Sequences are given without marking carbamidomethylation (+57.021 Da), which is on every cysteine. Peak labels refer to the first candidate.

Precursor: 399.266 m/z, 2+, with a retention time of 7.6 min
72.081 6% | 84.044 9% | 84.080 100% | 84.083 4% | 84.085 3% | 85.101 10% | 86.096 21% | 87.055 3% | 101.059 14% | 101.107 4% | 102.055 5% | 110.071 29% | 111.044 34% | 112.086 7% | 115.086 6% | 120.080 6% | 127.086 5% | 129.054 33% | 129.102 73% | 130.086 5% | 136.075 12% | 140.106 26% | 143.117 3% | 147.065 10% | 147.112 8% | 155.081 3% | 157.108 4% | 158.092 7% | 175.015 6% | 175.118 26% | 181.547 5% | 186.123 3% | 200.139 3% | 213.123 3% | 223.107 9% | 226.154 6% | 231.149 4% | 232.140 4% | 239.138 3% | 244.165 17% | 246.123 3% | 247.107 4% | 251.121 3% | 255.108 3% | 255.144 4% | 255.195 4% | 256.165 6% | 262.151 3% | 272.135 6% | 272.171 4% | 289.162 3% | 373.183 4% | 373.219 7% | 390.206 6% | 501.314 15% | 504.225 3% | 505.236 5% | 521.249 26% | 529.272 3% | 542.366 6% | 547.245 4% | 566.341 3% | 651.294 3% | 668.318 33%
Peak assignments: 72.081 = V immonium; 84.080 = K-NH3 immonium; 101.107 = K immonium; 129.102 = y1-H2O; 130.086 = y1-NH3; 147.112 = y1; 226.154 = y2-H2O; 239.138 = b2-NH3; 244.165 = y2; 256.165 = b2; 542.366 = y5
What it could be:
  AK(+56.03)VAKPK	long shot, 30%

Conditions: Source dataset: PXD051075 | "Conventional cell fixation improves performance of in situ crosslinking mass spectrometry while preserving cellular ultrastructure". Species in the dataset: Escherichia coli and Homo sapiens. Peptides were produced with trypsin as the protease. MS instrument: Orbitrap Eclipse | fragmentation: HCD.